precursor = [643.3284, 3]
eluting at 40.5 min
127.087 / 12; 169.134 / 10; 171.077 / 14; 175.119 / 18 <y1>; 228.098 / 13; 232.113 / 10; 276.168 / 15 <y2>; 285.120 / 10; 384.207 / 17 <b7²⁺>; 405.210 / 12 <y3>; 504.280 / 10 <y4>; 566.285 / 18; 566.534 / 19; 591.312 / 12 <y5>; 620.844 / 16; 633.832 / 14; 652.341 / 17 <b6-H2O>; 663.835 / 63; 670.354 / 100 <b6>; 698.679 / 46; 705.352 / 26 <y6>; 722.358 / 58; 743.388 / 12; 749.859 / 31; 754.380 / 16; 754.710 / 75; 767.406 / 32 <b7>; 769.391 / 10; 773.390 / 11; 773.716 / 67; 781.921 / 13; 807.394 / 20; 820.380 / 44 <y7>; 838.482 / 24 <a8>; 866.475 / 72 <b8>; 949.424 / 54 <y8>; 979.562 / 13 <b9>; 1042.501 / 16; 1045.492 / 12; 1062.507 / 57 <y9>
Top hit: VRGELDPVLEDNSVETR
Confidence: secure, 99%
Modified residues: none | Theoretical neutral mass: 1926.9647 Da | Share of listed intensity explained: 47% | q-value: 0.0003 | Protein's organism: Mus musculus | Neutral mass: 1926.963 Da | Residues the ladder does not order: V1-D6

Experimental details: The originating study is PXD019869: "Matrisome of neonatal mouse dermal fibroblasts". The biological material was derived from Mus musculus. Sample details: material: extracellular matrix deposited by neonatal dermal fibroblasts; genotype: wild type; extract: decellularized matrix, urea solubilized, deglycosylated, Lys-C/trypsin digest. Proteolytic enzyme: trypsin. Mass spectrometer used: LTQ Orbitrap Velos.